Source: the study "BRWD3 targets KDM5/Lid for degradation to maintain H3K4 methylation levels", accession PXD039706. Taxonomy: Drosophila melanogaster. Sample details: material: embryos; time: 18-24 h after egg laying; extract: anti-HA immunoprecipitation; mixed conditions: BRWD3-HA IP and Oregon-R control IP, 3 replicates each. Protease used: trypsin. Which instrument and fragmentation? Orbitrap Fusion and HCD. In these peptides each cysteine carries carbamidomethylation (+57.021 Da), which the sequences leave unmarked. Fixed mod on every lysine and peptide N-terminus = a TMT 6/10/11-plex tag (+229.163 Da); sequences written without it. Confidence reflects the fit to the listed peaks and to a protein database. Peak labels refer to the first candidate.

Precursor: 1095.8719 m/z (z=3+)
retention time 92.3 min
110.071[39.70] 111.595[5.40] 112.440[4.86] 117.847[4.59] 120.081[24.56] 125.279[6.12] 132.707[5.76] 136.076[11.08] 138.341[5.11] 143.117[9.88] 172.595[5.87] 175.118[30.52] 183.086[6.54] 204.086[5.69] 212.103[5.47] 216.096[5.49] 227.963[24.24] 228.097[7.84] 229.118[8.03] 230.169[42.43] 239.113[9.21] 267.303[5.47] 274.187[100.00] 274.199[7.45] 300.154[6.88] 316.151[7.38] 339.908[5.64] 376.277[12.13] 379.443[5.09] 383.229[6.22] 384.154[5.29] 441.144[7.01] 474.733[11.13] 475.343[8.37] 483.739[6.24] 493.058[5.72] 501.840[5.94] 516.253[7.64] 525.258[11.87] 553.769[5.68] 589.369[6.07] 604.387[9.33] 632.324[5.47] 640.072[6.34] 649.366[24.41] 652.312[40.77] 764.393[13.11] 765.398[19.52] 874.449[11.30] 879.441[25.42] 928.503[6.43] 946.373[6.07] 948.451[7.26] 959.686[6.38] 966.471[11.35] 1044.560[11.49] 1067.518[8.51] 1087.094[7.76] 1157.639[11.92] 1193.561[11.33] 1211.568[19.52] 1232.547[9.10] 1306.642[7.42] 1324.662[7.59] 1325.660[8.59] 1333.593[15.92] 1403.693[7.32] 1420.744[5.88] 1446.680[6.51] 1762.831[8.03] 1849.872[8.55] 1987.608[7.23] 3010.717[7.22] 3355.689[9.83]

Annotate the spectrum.
- 175.118: y1+ +R
- 274.187: y2+ +V
- 649.366: y5+ +FLD
- 764.393: y6+ +D
- 1232.547: y10+
- 1333.593: y11+ +T
- 1446.680: y12+ +I
- 652.312: b4+
- 765.398: b5+ +I
- 879.441: b6+ +N
- 966.471: b7+ +S
- 1067.518: b8+ +T
- 1211.568: b10+ +GS
- 1324.662: b11+ +L
- 948.451: b7-H2O+
- 1193.561: b10-H2O+
- 1306.642: b11-H2O+
- 229.118: internal-DI
- 239.113: internal-TH
- 316.151: internal-LSD
- 110.071: Imm-H
- 120.081: Imm-F
- 136.076: Imm-Y
- 230.169: whole tag
- 1325.660: b11+ iso1

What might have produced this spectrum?
1) SYGDINSTGSLLSDLSITHSEDDFLDVR - almost certain, 99%

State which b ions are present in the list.
b4, b5, b6, b7, b8, b10 and b11.

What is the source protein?
Rac GTPase-activating protein 1 (tum, Q9N9Z9), residues 142 to 169.

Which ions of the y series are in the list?
y1, y2, y5, y6, y10, y11 and y12.

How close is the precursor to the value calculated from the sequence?
The m/z calculates to 1095.8702, so the error is +1.6 ppm.